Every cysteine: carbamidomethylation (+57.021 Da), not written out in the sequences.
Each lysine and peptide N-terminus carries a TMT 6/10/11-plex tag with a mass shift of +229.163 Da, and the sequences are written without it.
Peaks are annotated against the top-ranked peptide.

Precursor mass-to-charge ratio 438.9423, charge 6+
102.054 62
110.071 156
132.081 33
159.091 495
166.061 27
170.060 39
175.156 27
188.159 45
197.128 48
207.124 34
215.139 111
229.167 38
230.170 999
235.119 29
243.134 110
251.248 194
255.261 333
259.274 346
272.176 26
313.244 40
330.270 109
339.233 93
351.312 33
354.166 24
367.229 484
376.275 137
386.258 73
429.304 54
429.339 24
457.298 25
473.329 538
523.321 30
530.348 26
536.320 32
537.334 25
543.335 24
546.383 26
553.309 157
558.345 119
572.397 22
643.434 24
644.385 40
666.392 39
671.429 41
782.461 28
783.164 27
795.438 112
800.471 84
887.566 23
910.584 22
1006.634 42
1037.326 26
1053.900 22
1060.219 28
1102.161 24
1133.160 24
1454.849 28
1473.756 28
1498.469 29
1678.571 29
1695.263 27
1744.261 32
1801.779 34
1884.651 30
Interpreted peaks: 376.275 [y1+] | 473.329 [y2+] | 572.397 [y3+] | 367.229 [b1+] | 553.309 [b2+] | 666.392 [b3+] | 795.438 [b4+] | 339.233 [a1+] | 558.345 [int EAK] | 671.429 [int LEAK] | 102.054 [imm E] | 110.071 [imm H] | 159.091 [imm W] | 230.170 [intact tag]
Proposed peptide: HWLELEAKPHKVPK
Confidence: firm
Also possible: none
Theoretical neutral mass: 2627.6087 Da
Mass error: +0.6 ppm
Backbone bonds with an ion: 7 of 13
From protein: phosphoenolpyruvate carboxykinase (GTP) (MGAL_10B018446, A0A8B6CG53)
Residues: 519-532
Stretches of unproven order: L5-K11

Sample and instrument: Taxonomy: Mytilus galloprovincialis. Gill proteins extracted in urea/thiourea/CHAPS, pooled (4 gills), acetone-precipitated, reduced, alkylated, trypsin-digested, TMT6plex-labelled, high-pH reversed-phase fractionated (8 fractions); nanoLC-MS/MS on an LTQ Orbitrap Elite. Sample conditions: run type: fraction series; material: gills; mixed conditions: control, solvent control (acetone) and TDCPP 10 µg/L at 7 and 28 days; extract: high pH reversed-phase peptide fraction; fraction: fraction 7. The protease here was trypsin. Acquisition instrument: LTQ Orbitrap Elite.